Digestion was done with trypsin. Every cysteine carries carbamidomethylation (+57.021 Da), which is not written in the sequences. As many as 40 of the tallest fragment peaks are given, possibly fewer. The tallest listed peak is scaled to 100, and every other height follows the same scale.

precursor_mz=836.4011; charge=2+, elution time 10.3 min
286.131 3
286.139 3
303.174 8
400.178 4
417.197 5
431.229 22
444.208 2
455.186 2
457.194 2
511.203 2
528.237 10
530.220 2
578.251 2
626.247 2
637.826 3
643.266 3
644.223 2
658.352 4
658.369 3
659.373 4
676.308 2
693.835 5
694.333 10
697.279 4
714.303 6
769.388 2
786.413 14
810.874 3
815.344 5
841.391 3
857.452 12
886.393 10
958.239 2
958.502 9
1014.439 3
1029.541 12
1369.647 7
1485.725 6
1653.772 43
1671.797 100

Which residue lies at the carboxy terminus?
Arginine, R.

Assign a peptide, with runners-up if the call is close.
GEVNQDATAQNIQQR, almost certain

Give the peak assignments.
{"b_3": 286.14, "y_2": 303.17, "b_4": 400.18, "y_3": 431.23, "b_5-NH3": 511.20, "b_5": 528.24, "b_6-NH3": 626.25, "b_6": 643.27, "y_5": 658.37, "y_12^2": 693.84, "b_7-NH3": 697.28, "b_7": 714.30, "y_6-NH3": 769.39, "y_6": 786.41, "b_8": 815.34, "y_7": 857.45, "b_9": 886.39, "y_8": 958.50, "b_10": 1014.44, "y_9": 1029.54, "b_13": 1369.65, "y_13": 1485.73, "prec": 1671.80}

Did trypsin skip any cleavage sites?
No.

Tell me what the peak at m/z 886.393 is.
The annotation at m/z 886.393 is b_9, which stands for the first 9 residues (GEVNQDATA), charge 1+.